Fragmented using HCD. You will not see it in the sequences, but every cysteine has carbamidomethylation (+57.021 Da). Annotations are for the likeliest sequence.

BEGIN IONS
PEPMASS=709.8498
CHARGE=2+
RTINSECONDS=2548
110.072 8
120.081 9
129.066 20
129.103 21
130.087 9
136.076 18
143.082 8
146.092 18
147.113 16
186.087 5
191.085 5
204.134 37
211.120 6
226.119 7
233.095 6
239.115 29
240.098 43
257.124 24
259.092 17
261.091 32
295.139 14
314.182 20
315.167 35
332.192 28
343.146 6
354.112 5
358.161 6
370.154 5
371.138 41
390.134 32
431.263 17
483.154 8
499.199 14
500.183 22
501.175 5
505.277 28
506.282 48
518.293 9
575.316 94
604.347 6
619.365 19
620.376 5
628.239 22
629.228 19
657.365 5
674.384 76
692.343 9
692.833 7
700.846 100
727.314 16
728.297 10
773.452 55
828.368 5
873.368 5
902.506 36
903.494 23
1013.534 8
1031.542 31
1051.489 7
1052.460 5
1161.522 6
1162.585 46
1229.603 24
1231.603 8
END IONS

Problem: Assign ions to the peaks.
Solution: 147.113 is y1 +K, 204.134 is y2 +G, 332.192 is y3 +Q, 431.263 is y4 +V, 518.293 is y5 +S, 575.316 is y6 +G, 674.384 is y7 +V, 773.452 is y8 +V, 902.506 is y9 +E, 1031.542 is y10 +E, 1162.585 is y11 +M, 257.124 is b2 +QQ, 129.103 is y1-H2O, 130.087 is y1-NH3, 314.182 is y3-H2O, 315.167 is y3-NH3, 657.365 is y7-NH3, 1013.534 is y10-H2O, 239.115 is b2-H2O, 240.098 is b2-NH3, 370.154 is b3-H2O, 371.138 is b3-NH3, 499.199 is b4-H2O, 500.183 is b4-NH3, 628.239 is b5-H2O, 629.228 is b5-NH3, 727.314 is b6-H2O, 728.297 is b6-NH3, 700.846 is parent-H2O²⁺, 186.087 is QG internal, 233.095 is ME-CO internal, 259.092 is EE internal, 261.091 is ME internal, 358.161 is EEV internal, 390.134 is MEE internal

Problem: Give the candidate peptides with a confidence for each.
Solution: QQMEEVVGSVQGK
Conf.: confident
Also possible: nothing close

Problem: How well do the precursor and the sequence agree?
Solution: Expected m/z 709.8508; deviation -1.5 ppm.